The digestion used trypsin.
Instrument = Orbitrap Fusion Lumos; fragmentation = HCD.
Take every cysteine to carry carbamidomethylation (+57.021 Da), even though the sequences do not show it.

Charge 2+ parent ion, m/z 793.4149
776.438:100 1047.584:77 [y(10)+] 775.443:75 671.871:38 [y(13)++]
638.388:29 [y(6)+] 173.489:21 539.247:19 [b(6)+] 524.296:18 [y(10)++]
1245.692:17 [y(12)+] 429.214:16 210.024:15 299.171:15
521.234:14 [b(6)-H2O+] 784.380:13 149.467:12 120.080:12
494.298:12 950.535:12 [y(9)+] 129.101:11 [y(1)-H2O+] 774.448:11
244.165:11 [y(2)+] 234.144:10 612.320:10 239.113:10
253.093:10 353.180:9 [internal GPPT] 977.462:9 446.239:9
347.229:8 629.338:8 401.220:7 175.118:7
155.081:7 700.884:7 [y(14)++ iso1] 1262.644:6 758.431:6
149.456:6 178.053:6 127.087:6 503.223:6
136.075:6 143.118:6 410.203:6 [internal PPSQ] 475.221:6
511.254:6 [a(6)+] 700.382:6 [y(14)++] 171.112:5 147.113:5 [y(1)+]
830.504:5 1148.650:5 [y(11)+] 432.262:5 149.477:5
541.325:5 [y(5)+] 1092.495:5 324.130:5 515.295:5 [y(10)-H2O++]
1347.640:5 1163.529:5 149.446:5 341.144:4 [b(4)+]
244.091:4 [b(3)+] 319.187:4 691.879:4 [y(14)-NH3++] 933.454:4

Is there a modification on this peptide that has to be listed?
No, none to report.

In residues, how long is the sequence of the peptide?
Number of residues: 16.

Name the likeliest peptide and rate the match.
#1 GEGPPTPPSQPPLSPK, 0.99

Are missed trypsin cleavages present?
It has none.

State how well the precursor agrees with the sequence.
The theoretical value, m/z 793.4147, yields a relative error of +0.3 ppm.

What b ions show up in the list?
b3, b4 and b6.